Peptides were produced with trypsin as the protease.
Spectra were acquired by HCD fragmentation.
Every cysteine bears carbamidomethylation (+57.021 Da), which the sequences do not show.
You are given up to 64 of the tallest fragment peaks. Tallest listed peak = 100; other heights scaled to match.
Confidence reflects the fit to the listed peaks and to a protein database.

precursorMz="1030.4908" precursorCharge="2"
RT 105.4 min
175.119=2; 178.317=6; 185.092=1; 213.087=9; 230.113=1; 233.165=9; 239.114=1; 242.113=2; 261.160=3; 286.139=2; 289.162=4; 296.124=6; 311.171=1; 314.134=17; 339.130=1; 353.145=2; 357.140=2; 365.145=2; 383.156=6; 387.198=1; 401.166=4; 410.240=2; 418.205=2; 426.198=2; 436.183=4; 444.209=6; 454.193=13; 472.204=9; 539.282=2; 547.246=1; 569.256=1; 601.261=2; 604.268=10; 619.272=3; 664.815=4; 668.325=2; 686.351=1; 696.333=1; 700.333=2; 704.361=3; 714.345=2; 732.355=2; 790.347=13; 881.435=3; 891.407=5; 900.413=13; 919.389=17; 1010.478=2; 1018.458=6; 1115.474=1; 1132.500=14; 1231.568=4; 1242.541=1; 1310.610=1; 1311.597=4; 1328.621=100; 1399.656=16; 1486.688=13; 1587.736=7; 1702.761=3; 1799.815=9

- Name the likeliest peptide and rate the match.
  FLPDTSAPVNVEWGEENR - 0.99

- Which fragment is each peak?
  175.119 (y1+ +R), 289.162 (y2+ +N), 418.205 (y3+ +E), 547.246 (y4+ +E), 604.268 (y5+ +G), 790.347 (y6+ +W), 919.389 (y7+ +E), 1018.458 (y8+ +V), 1132.500 (y9+ +N), 1231.568 (y10+ +V), 1328.621 (y11+ +P), 664.815 (y11++), 1399.656 (y12+ +A), 700.333 (y12++), 1486.688 (y13+ +S), 1587.736 (y14+ +T), 1702.761 (y15+ +D), 1799.815 (y16+ +P), 900.413 (y16++), 261.160 (b2+ +FL), 732.355 (b7+), 1115.474 (y9-NH3+), 1310.610 (y11-H2O+), 1311.597 (y11-NH3+), 891.407 (y16-H2O++), 714.345 (b7-H2O+), 233.165 (a2+), 704.361 (a7+), 185.092 (internal-PD-CO), 213.087 (internal-PD), 296.124 (internal-PDT-H2O), 311.171 (internal-PVN), 314.134 (internal-PDT), 401.166 (internal-PDTS), 410.240 (internal-PVNV), 472.204 (internal-PDTSA), 539.282 (internal-PVNVE), 569.256 (internal-PDTSAP)